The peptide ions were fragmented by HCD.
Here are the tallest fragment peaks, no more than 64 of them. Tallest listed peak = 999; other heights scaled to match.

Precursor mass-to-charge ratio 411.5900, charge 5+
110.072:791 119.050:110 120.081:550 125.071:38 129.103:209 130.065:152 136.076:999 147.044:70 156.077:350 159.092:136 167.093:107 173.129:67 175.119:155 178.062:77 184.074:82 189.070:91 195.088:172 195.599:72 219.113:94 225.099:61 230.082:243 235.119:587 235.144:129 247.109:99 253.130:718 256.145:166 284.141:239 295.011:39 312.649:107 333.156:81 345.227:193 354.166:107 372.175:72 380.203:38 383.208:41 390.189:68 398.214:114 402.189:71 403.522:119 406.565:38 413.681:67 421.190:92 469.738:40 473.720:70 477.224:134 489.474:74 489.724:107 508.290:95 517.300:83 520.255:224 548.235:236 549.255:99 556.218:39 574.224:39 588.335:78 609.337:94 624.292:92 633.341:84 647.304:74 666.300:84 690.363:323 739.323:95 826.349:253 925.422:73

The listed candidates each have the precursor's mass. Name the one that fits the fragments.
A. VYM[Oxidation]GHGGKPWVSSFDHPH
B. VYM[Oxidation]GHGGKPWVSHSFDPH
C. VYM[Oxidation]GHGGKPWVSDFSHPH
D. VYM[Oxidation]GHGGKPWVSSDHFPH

VYM[Oxidation]GHGGKPWVSDFSHPH, choice C.

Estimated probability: 90%
Peak assignments:
mz,ion
156.08,y1+
253.13,y2+
390.19,y3+
195.60,y3++
477.22,y4+
624.29,y5+
312.65,y5++
739.32,y6+
247.11,y6+++
826.35,y7+
413.68,y7++
925.42,y8+
403.52,y10+++
235.12,y2-H2O+
235.14,a2+
167.09,GH-CO internal
195.09,GH internal
225.10,SH internal
256.15,PW-CO internal
284.14,PW internal
380.20,HGGK internal
383.21,PWV internal
110.07,Imm-H
120.08,Imm-F
136.08,Imm-Y
159.09,Imm-W